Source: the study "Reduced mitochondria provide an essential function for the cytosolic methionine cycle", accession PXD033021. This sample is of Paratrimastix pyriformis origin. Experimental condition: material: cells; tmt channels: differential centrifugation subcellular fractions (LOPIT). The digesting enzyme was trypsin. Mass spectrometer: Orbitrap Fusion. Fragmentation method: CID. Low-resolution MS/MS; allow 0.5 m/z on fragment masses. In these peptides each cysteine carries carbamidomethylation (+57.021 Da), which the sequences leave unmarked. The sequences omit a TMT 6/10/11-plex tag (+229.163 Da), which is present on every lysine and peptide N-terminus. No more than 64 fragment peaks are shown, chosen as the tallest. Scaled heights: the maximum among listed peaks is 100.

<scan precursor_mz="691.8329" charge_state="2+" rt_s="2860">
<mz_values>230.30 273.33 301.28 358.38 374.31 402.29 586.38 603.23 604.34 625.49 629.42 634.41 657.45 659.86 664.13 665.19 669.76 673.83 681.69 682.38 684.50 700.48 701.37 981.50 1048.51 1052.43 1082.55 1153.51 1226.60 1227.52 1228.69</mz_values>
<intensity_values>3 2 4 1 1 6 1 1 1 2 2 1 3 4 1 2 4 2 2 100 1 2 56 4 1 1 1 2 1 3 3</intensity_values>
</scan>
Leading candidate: ATPSDPSYCR
Estimated confidence: 0.99
Chemical formula: C55[13C]4H92N15[15N]O20S
Theoretical neutral mass: 1381.6499 Da
Precursor mass error: +1.0 ppm
Matched intensity: 79%
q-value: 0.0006
Taxon: Paratrimastix pyriformis
Observed mass: 1381.651 Da
What each peak is: b1 at 301.28, a2 at 374.31, b2 at 402.29, b4 at 586.38, y5 at 682.38, b5 at 701.37, y8 at 981.50